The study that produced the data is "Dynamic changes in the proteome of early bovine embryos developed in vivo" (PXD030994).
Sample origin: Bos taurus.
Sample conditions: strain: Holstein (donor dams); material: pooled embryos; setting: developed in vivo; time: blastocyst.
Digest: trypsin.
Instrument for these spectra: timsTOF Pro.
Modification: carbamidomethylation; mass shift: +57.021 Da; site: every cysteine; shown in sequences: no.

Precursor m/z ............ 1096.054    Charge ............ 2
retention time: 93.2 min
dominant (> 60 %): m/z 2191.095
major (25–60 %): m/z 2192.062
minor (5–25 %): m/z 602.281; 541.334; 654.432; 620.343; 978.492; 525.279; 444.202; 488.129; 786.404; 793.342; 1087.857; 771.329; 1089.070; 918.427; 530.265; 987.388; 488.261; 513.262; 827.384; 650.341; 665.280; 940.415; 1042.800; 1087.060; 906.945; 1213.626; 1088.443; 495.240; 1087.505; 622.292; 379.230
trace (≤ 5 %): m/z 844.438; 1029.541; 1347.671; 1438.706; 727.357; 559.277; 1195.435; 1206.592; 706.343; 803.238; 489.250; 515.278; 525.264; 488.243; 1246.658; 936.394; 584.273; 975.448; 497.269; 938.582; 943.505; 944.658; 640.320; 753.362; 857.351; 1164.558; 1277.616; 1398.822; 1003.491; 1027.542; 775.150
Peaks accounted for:
488.243	y4
602.281	y5 +N
786.404	y7 +AL
1027.542	y9 +QL
1213.626	y10 +W
1438.706	y12 +PQ
525.264	b4
753.362	b6 +LD
978.492	b8 +PQ
1164.558	b9 +W
584.273	y5-H2O
906.945	y15-NH3²⁺
620.343	b5-H2O
497.269	a4
1087.060	parent-H2O²⁺
2191.095	parent
Top hit: LTFYLDPQWQLALNPSER
Reliability: 90%
Formula: C102H151N25O29
Observed mass: 2190.093 Da
Order not shown by the fragments: L1-Y4, L5-D6, P7-Q8, Q10-L11, A12-L13, P15-R18